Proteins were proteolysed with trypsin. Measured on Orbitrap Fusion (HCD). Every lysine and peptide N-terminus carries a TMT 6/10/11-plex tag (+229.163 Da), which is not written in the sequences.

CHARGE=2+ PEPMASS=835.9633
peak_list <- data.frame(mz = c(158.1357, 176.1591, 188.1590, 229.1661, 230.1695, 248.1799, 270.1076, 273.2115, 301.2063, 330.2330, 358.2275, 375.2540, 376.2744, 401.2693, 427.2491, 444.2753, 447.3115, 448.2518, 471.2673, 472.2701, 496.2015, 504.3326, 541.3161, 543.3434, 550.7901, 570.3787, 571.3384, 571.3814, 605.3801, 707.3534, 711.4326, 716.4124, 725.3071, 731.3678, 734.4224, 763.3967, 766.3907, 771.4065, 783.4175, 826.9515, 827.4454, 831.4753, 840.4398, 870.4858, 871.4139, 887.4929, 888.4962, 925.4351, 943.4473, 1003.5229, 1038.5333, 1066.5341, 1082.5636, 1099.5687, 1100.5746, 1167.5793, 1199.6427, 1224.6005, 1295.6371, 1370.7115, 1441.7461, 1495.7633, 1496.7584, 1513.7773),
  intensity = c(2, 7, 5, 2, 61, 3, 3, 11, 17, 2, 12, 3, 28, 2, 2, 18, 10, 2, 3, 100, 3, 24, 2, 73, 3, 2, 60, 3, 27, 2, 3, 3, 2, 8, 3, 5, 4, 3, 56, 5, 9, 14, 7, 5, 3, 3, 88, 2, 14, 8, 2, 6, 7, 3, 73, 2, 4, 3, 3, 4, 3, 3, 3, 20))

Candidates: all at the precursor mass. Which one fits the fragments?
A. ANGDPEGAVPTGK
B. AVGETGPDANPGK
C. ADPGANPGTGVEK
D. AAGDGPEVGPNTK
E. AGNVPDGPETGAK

Which one? E, AGNVPDGPETGAK.

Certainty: 0.90
Assignments: 230.1695 tag ion | 270.1076 int PDG | 273.2115 a1+ | 301.2063 b1+ | 330.2330 a2+ | 358.2275 b2+ | 376.2744 y1+ | 444.2753 a3+ | 447.3115 y2+ | 472.2701 b3+ | 496.2015 int PDGPE | 504.3326 y3+ | 543.3434 a4+ | 550.7901 y9++ | 571.3384 b4+ | 605.3801 y4+ | 716.4124 y5-H2O+ | 734.4224 y5+ | 766.3907 b6-NH3+ | 783.4175 b6+ | 826.9515 p-H2O++ | 827.4454 p-NH3++ | 831.4753 y6+ | 840.4398 b7+ | 870.4858 y7-H2O+ | 888.4962 y7+ | 1003.5229 y8+ | 1038.5333 a9+ | 1066.5341 b9+ | 1082.5636 y9-H2O+ | 1100.5746 y9+ | 1167.5793 b10+ | 1199.6427 y10+ | 1224.6005 b11+ | 1295.6371 b12+ | 1370.7115 y12+